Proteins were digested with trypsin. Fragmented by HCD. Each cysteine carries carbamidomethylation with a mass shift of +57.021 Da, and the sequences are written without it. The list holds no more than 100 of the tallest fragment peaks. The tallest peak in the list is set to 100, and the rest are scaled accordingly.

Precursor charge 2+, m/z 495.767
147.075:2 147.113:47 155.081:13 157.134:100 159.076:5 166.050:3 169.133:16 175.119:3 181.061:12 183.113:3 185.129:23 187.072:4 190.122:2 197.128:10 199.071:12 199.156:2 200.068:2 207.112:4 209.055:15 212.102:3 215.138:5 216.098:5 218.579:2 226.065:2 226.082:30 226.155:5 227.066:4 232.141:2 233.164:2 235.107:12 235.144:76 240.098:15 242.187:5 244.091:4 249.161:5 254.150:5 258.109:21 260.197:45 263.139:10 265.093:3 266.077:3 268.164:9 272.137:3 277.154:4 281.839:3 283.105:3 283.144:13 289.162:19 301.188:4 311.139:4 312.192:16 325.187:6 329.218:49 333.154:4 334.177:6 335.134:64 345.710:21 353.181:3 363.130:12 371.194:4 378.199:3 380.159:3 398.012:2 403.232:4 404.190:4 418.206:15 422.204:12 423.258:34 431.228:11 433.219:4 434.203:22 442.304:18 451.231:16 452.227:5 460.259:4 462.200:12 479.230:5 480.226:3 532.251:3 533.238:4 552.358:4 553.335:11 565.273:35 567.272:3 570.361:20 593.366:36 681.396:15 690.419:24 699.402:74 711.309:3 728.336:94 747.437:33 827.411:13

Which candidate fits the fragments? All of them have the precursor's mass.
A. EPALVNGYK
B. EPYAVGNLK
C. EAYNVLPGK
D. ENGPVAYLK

Candidate D.

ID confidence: very high, 99%
Ion assignments: 147.113 (y1) | 216.098 (a2) | 226.082 (b2-H2O) | 227.066 (b2-NH3) | 242.187 (y2-H2O) | 244.091 (b2) | 254.150 (GPV internal) | 260.197 (y2) | 268.164 (PVA internal) | 283.105 (b3-H2O) | 325.187 (GPVA internal) | 334.177 (VAY internal) | 345.710 (y6^2) | 380.159 (b4-H2O) | 423.258 (y3) | 431.228 (PVAY internal) | 479.230 (b5-H2O) | 593.366 (y5) | 690.419 (y6) | 747.437 (y7)